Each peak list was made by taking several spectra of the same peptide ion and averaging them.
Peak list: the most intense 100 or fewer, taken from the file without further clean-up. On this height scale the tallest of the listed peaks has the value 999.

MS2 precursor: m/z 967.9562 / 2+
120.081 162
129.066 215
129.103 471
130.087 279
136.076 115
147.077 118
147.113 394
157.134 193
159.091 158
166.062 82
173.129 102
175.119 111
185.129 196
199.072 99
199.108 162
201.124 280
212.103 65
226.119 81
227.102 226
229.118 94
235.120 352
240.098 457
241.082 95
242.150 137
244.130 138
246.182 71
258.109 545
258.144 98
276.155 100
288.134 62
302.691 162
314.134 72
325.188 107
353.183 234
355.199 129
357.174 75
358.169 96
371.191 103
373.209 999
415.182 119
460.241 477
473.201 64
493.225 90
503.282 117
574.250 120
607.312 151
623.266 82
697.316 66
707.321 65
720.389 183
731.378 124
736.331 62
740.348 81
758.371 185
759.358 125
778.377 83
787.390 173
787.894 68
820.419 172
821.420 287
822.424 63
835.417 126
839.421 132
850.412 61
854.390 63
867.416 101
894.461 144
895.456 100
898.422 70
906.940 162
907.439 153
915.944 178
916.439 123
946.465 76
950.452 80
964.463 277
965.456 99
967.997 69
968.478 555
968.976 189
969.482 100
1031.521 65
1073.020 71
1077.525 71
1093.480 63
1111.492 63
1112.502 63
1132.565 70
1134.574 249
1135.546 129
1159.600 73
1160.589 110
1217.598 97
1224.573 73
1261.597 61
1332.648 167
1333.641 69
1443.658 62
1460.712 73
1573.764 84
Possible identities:
- [+56.0262]-EQLQDMGLEDLFSPEK [99%]
PTMs: propionylation on the N-terminus
Molecular formula: C84H131N19O31S
Calculated monoisotopic mass: 1933.8979 Da
Matched intensity: 30%
Order taken from the database: E1-Q2, L3-M6, G7-L8
Fragment annotation: 147.113 y1, 276.155 y2, 373.209 y3, 460.241 y4, 607.312 y5, 720.389 y6, 835.417 y7, 964.463 y8, 1134.574 y10, 314.134 b2, 129.103 y1-H2O, 130.087 y1-NH3, 258.144 y2-H2O, 355.199 y3-H2O, 946.465 y8-H2O, 357.174 int LQD, 415.182 int GLED, 120.081 F immonium, 965.456 y8 13C

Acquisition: The analysed material came from Escherichia coli. Fragmentation was done with HCD.